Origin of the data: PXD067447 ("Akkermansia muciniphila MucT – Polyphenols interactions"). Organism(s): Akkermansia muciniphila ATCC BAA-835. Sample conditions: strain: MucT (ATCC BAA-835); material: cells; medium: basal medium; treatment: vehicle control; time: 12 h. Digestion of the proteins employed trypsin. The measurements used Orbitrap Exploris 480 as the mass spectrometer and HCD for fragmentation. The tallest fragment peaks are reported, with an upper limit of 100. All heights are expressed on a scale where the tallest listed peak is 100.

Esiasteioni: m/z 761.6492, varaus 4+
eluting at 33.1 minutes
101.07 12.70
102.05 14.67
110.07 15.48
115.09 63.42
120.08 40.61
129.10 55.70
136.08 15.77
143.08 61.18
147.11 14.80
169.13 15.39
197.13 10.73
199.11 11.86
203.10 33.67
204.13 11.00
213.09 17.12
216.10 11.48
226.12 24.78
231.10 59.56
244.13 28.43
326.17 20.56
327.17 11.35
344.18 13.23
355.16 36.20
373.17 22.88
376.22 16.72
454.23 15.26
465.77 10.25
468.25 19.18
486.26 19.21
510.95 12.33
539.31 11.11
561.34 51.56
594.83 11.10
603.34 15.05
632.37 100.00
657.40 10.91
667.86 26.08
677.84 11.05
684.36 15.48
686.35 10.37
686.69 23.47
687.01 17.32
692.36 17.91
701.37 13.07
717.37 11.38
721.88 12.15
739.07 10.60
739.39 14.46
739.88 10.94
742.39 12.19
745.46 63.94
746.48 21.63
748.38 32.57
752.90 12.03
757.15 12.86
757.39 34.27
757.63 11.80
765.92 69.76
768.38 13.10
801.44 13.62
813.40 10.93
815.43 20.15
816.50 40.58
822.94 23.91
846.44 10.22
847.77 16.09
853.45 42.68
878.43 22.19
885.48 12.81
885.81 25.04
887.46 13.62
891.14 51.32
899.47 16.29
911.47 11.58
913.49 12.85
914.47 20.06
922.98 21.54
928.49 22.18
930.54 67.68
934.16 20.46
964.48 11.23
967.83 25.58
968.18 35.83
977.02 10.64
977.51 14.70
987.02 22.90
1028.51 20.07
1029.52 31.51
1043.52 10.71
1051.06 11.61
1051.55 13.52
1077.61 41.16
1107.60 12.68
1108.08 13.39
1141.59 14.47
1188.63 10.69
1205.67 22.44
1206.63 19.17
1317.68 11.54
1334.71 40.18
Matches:
  AATELNTELQKAENPVEQFNAIAGKTGAK | 99%
Modified residues: none
Chemical formula: C131H215N37O46
Cleavages seen: 22 of 28
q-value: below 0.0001
From protein: Uncharacterized protein (Amuc_1599, B2ULN2)
Protein positions: 429-457
Residues the ladder does not order: T7-E8, P15-V16, G24-K25, T26-A28
Peak labels:
imm(Q) 101.07
imm(E) 102.05
a2 115.09
imm(F) 120.08
y1-H2O 129.10
b2 143.08
y1 147.11
int PV-CO 169.13
int PV 197.13
int TE-CO 203.10
int TE-H2O 213.09
int NT 216.10
b3-H2O 226.12
int TE 231.10
b3 244.13
int PVE 326.17
int TEL 344.18
b4-H2O 355.16
b4 373.17
y4 376.22
int PVEQ 454.23
y10^2 465.77
b5-H2O 468.25
b5 486.26
y15^3 510.95
y11^2 539.31
y6 561.34
y12-NH3^2 594.83
y12^2 603.34
y7 632.37
y13^2 667.86
y8 745.46
b14-H2O^2 748.38
p-H2O^4 757.15
b14^2 757.39
y15^2 765.92
y23^3 815.43
y9 816.50
y16^2 822.94
b16-H2O^2 846.44
y24^3 853.45
y17^2 887.46
y25^3 891.14
y18-NH3^2 914.47
y18^2 922.98
y10 930.54
y26^3 934.16
y27^3 967.83
y19^2 987.02
y20^2 1051.06
y11 1077.61
y21^2 1107.60
y12-NH3 1188.63
y12 1205.67
b22^2 1206.63
y13-NH3 1317.68
y13 1334.71